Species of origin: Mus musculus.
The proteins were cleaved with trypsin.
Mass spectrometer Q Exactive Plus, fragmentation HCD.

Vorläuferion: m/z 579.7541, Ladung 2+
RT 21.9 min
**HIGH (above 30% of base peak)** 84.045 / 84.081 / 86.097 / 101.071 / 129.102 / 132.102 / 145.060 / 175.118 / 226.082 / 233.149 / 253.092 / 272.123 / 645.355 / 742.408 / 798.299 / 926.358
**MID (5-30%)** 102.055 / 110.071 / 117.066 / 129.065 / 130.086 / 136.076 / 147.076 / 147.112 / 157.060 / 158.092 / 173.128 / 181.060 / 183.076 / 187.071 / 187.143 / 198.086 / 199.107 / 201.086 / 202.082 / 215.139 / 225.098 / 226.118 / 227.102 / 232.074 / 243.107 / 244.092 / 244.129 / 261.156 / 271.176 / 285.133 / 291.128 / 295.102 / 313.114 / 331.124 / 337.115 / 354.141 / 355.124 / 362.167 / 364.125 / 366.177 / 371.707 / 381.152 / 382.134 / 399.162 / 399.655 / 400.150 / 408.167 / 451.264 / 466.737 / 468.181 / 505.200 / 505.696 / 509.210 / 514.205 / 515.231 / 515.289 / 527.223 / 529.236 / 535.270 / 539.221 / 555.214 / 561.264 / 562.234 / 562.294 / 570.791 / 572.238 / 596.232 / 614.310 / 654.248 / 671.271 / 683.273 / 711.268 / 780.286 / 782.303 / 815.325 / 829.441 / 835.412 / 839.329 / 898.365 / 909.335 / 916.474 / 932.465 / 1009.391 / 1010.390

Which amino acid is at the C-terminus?
Leucine or isoleucine, symbol L/I.

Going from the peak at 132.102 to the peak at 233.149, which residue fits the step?
Subtraction gives 101.047, which matches the residue mass of threonine (T) (101.048).

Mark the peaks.
y1 +L 132.10 | y2 +T 233.15 | b2 +SG 145.06 | b3 +G 202.08 | b4 +E 331.12 | b6 +SH 555.21 | b7 +Q 683.27 | b8 +D 798.30 | b8++ 399.66 | b9 +Q 926.36 | b10++ +T 514.21 | y2-H2O 215.14 | b4-H2O 313.11 | b8-H2O 780.29 | b9-NH3 909.34 | b10-H2O 1009.39 | b10-H2O++ 505.20 | b10-NH3++ 505.70 | a2 117.07 | a6 527.22 | a9 898.37 | internal GGE-H2O 226.08 | internal GGE 244.09 | internal ESH 354.14 | internal HQD 381.15 | internal SHQD 468.18 | internal HQDQ 509.21 | immonium E-H2O 84.05 | immonium L/I 86.10 | immonium Q 101.07 | immonium E 102.06 | immonium H 110.07 | b10-H2O isotope 1010.39

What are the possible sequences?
{"SGGESHQDQTL": "99%"}

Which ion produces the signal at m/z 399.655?
What appears at m/z 399.655 is b8++, namely the first 8 residues (SGGESHQD), charge 2+.